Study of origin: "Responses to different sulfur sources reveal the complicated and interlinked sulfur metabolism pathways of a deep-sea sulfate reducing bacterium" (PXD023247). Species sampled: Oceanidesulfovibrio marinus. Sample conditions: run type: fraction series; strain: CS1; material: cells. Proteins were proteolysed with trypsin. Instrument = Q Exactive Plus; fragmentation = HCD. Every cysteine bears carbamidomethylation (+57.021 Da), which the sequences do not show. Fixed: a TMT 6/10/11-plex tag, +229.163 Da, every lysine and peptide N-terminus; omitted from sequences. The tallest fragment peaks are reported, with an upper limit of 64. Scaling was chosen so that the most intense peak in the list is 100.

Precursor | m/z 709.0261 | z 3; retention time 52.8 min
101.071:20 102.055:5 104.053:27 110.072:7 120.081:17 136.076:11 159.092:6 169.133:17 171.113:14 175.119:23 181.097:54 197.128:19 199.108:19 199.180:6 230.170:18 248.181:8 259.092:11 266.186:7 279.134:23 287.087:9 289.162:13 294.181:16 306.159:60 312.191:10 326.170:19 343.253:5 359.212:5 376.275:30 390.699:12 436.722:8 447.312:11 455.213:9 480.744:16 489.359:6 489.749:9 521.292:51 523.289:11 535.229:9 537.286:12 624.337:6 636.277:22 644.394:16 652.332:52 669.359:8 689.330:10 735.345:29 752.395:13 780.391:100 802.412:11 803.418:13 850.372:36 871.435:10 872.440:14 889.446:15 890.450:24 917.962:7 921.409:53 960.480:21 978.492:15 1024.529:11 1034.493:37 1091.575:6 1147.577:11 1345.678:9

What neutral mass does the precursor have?
2124.056 Da, obtained as 3 × (m/z − 1.00728).

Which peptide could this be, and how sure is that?
GSFMQPTILADVTNDMR - 99%

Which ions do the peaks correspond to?
101.07 -> imm. Q, 104.05 -> imm. M, 120.08 -> imm. F, 171.11 -> internal PT-CO, 175.12 -> y1, 181.10 -> internal PT-H2O, 199.11 -> internal PT, 230.17 -> tag ion, 294.18 -> internal PTI-H2O, 306.16 -> y2, 312.19 -> internal PTI, 521.29 -> b3, 535.23 -> y4, 624.34 -> a4, 636.28 -> y5, 652.33 -> b4, 735.35 -> y6, 752.40 -> a5, 780.39 -> b5, 850.37 -> y7, 921.41 -> y8, 960.48 -> b7-H2O, 978.49 -> b7, 1034.49 -> y9, 1091.58 -> b8, 1147.58 -> y10, 1345.68 -> y12

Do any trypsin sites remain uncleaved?
Missed sites: 0.

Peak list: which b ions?
b3, b4, b5, b7 and b8.

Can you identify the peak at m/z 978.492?
The signal at m/z 978.492 corresponds to b7, namely the first 7 residues (GSFMQPT), charge 1+.

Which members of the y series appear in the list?
y1, y2, y4, y5, y6, y7, y8, y9, y10 and y12.